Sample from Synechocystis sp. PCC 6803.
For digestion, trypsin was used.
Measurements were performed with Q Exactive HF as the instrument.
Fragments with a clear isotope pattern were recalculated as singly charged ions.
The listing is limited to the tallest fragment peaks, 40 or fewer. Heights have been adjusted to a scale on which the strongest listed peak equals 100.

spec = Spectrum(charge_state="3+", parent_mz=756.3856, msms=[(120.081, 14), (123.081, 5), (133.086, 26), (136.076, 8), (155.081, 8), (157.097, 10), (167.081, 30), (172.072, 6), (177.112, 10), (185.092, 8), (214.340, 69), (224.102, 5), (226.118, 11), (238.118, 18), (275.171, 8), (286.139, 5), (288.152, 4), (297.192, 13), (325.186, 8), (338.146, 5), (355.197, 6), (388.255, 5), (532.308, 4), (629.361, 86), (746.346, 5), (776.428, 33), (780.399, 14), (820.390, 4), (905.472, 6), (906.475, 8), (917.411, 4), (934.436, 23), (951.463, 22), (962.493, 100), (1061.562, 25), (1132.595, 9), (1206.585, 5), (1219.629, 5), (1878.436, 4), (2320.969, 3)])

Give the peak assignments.
275.171: y3, 388.255: y4, 532.308: y6, 629.361: y7, 776.428: y8, 905.472: y9, 962.493: y10, 1061.562: y11, 1132.595: y12, 1219.629: y13, 155.081: b2, 226.118: b3, 325.186: b4, 780.399: b8, 951.463: b10, 1206.585: b13, 820.390: b9-NH3, 934.436: b10-NH3, 297.192: a4, 157.097: int(VG), 167.081: int(PS-H2O), 172.072: int(GN), 185.092: int(PS), 286.139: int(VGE), 355.197: int(PSAV), 120.081: immonium F

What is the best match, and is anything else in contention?
GPAVNNQVGNPSAVGEFPGSLGAK
Estimated confidence: 0.99
Close rivals: none in contention

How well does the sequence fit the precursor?
The theoretical m/z is 756.3853, which gives an error of +0.3 ppm.

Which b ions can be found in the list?
b2, b3, b4, b8, b10 and b13.

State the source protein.
Phycobiliprotein ApcE (apcE, Q55544), residues 488 to 511.